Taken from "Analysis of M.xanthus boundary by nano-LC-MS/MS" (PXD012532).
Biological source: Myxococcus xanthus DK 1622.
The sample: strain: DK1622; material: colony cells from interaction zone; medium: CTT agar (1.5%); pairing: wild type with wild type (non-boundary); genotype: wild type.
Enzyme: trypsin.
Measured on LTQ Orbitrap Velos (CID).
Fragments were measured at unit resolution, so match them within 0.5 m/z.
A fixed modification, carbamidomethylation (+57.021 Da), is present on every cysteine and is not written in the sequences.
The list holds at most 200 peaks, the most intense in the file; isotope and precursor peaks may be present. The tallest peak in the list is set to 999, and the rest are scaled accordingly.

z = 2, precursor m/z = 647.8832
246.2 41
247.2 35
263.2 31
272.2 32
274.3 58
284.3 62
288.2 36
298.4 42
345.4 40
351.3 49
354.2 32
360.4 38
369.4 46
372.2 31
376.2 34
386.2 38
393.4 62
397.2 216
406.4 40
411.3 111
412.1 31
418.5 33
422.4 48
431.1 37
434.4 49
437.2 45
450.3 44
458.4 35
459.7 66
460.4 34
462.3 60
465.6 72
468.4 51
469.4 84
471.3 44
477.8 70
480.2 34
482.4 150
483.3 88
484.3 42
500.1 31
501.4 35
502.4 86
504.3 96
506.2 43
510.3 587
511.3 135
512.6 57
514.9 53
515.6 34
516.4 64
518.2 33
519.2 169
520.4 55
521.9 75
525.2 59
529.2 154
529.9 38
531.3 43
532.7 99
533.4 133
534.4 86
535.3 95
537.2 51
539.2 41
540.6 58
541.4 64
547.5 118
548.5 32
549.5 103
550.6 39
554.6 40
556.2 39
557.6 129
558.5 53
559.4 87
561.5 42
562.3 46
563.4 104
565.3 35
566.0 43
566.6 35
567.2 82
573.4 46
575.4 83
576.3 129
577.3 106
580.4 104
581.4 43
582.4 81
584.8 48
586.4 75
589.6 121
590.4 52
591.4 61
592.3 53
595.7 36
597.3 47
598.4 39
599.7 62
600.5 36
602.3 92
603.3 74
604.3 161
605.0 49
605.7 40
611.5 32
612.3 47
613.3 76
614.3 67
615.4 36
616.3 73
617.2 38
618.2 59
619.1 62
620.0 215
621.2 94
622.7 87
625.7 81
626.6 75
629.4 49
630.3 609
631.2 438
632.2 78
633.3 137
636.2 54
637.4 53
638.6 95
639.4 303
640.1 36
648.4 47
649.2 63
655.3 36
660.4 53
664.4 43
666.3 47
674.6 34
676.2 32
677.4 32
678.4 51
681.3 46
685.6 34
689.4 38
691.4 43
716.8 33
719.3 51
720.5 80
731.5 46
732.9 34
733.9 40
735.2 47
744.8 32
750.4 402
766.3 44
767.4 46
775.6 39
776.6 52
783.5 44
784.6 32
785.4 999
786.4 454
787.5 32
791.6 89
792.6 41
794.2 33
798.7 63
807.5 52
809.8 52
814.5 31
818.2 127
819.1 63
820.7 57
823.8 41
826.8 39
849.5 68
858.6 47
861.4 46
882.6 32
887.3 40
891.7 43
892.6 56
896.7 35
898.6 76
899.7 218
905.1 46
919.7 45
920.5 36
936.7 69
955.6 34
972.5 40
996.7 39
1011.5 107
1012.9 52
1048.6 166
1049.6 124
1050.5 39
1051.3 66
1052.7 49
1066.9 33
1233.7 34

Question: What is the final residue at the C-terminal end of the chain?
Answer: Aspartate [D].

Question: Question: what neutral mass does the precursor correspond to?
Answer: Subtract 1.00728 from the m/z and multiply the result by 2: 1293.752 Da.

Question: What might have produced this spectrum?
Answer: VLALLPLAQELD
Reliability: probable

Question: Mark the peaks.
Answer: 397.2 b4, 482.4 a5, 504.3 y4, 510.3 b5, 511.3 b5 M+1, 575.4 y5, 720.5 b7, 785.4 y7, 786.4 y7 M+1, 791.6 b8, 792.6 b8 M+1, 1011.5 y9, 1048.6 b10, 1049.6 b10 M+1

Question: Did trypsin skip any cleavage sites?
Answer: No missed cleavages.

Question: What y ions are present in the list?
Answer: y4, y5, y7 and y9.

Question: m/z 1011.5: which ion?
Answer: m/z 1011.5 is y9: the last 9 residues (LLPLAQELD), charge 1+.

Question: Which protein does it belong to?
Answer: Tetratricopeptide repeat protein (MXAN_0945, Q1DDR7), residues 257 to 268.